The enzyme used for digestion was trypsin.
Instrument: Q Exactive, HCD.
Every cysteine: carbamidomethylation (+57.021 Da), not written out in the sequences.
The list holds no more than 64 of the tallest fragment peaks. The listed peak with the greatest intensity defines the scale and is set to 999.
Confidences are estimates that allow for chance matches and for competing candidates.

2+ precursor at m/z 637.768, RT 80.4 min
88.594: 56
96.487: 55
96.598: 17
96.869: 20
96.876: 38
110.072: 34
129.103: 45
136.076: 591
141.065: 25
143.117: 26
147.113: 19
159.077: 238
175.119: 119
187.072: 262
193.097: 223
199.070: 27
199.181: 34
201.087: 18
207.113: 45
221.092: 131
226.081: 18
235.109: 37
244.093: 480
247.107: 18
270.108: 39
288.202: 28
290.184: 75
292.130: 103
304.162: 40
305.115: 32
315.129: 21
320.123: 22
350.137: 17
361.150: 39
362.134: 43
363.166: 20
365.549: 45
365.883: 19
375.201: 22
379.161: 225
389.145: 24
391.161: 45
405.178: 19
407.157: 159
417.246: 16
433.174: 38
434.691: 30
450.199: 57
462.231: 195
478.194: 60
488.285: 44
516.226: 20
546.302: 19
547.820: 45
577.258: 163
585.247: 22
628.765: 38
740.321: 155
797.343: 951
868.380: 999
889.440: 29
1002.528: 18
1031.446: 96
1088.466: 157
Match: DAGYAGYDSAER
Est. probability: 99%
Formula: C53H75N15O22
Peaks accounted for:
868.38	y8
797.34	y7
136.08	immonium Y
244.09	b3
187.07	b2
159.08	a2
379.16	a4
193.10	int. GY-CO
462.23	y4
577.26	y5
407.16	b4
1088.47	y10
740.32	y6
221.09	int. GY
175.12	y1
292.13	int. AGY
1031.45	y9
478.19	b5
450.20	a5
207.11	int. YA-CO
304.16	y2
628.77	parent-H2O++
235.11	int. YA
434.69	y8++
389.15	b4-H2O
375.20	y3
363.17	int. AGYA
516.23	y9++
201.09	int. AE
226.08	b3-H2O